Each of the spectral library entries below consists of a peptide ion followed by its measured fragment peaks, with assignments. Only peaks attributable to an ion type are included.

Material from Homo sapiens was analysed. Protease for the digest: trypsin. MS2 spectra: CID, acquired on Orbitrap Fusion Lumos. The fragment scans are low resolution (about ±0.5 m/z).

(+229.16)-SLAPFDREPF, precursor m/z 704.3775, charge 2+
m/z: 263.2 Int.: 132 y2
m/z: 289.2 Int.: 62 a1
m/z: 317.3 Int.: 210 b1
m/z: 402.4 Int.: 86 a2
m/z: 412.4 Int.: 54 b2-H2O
m/z: 430.3 Int.: 393 b2
m/z: 473.4 Int.: 113 a3
m/z: 501.4 Int.: 805 b3
m/z: 508.8 Int.: 591 b7(2+)
m/z: 531.3 Int.: 34 y4-NH3
m/z: 548.4 Int.: 999 y4
m/z: 549.3 Int.: 33 y4 iso1
m/z: 573.4 Int.: 907 b8(2+)
m/z: 621.9 Int.: 162 b9(2+)
m/z: 645.3 Int.: 35 y5-H2O
m/z: 663.3 Int.: 50 y5
m/z: 695.4 Int.: 247 parent-H2O(2+)
m/z: 717.6 Int.: 30 a5
m/z: 745.5 Int.: 112 b5
m/z: 810.4 Int.: 31 y6
m/z: 860.5 Int.: 911 b6
m/z: 861.4 Int.: 61 b6 iso1
m/z: 907.5 Int.: 885 y7
m/z: 908.5 Int.: 35 y7 iso1
m/z: 978.5 Int.: 382 y8
m/z: 979.4 Int.: 36 y8 iso1
m/z: 999.6 Int.: 66 b7-NH3
m/z: 1016.6 Int.: 46 b7
m/z: 1091.6 Int.: 252 y9
m/z: 1128.7 Int.: 341 b8-NH3
m/z: 1145.7 Int.: 44 b8
Confidence: confident, 99%

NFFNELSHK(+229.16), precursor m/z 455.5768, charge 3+
m/z: 234.2 Int.: 170 a2
m/z: 262.2 Int.: 93 b2 or b4(2+)
m/z: 357.3 Int.: 22 y4(2+)
m/z: 409.2 Int.: 23 b3
m/z: 449.8 Int.: 44 parent-H2O(3+)
m/z: 478.9 Int.: 142 y6(2+)
m/z: 552.4 Int.: 999 y7(2+)
m/z: 625.9 Int.: 37 y8(2+)
Confidence: confident, 99%

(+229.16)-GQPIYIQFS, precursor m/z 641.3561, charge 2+
m/z: 253.1 Int.: 269 y2
m/z: 363.2 Int.: 180 y3-H2O
m/z: 381.2 Int.: 331 y3
m/z: 415.3 Int.: 137 b2
m/z: 494.3 Int.: 272 y4 or b3-H2O
m/z: 625.4 Int.: 500 b4
m/z: 626.5 Int.: 39 b4 iso1
m/z: 632.4 Int.: 796 parent-H2O(2+)
m/z: 657.4 Int.: 220 y5
m/z: 788.5 Int.: 704 b5
m/z: 867.6 Int.: 145 y7
m/z: 901.6 Int.: 999 b6
m/z: 1029.7 Int.: 888 b7
m/z: 1030.5 Int.: 56 b7 iso1
Confidence: confident, 99%

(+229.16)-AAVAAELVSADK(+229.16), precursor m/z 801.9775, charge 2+
m/z: 273.2 Int.: 62 a1
m/z: 301.3 Int.: 253 b1
m/z: 344.3 Int.: 68 a2
m/z: 372.3 Int.: 534 b2
m/z: 376.3 Int.: 999 y1
m/z: 443.4 Int.: 91 a3
m/z: 471.4 Int.: 557 b3
m/z: 491.4 Int.: 252 y2
m/z: 542.4 Int.: 576 b4
m/z: 562.4 Int.: 338 y3
m/z: 613.4 Int.: 385 b5
m/z: 649.4 Int.: 816 y4
m/z: 742.5 Int.: 866 b6
m/z: 748.5 Int.: 589 y5
m/z: 793.1 Int.: 388 parent-H2O(2+)
m/z: 855.6 Int.: 772 b7
m/z: 861.6 Int.: 601 y6
m/z: 954.7 Int.: 861 b8
m/z: 972.6 Int.: 72 y7-H2O
m/z: 990.7 Int.: 389 y7
m/z: 1023.7 Int.: 66 b9-H2O
m/z: 1041.6 Int.: 336 b9
m/z: 1061.7 Int.: 570 y8
m/z: 1094.7 Int.: 239 b10-H2O
m/z: 1115.6 Int.: 97 y9-NH3
m/z: 1132.7 Int.: 799 y9
m/z: 1133.6 Int.: 83 y9 iso1
m/z: 1227.7 Int.: 993 b11
m/z: 1231.8 Int.: 306 y10
m/z: 1302.9 Int.: 313 y11
Confidence: confident, 99%